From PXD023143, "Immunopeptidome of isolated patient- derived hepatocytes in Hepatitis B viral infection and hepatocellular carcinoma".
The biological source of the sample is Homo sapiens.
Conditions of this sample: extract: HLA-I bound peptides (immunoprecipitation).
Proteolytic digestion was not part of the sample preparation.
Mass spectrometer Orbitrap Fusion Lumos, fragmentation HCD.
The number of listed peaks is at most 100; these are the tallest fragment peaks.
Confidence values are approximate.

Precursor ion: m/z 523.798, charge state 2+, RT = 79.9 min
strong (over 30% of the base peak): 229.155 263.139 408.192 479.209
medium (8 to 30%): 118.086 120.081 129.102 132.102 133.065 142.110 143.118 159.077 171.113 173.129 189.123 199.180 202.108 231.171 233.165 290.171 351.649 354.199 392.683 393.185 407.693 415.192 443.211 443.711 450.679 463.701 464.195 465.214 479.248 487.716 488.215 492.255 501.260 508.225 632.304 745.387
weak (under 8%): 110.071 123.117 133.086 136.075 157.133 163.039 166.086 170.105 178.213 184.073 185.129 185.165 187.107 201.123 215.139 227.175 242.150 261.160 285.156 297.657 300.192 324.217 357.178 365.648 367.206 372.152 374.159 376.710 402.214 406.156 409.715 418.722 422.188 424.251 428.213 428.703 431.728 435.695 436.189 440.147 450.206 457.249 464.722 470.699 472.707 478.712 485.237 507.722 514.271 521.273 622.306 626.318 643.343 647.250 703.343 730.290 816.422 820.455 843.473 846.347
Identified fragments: 118.086 y1 +V, 231.171 y2 +L, 261.160 b2 +FI, 632.304 b5 +QDQ, 745.387 b6 +I, 816.422 b7 +A, 233.165 a2, 120.081 Imm-F
Ranking:
1) FIQDQIALV, probability 0.90
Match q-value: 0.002; Residues the ladder does not order: F1-I2, Q3-Q5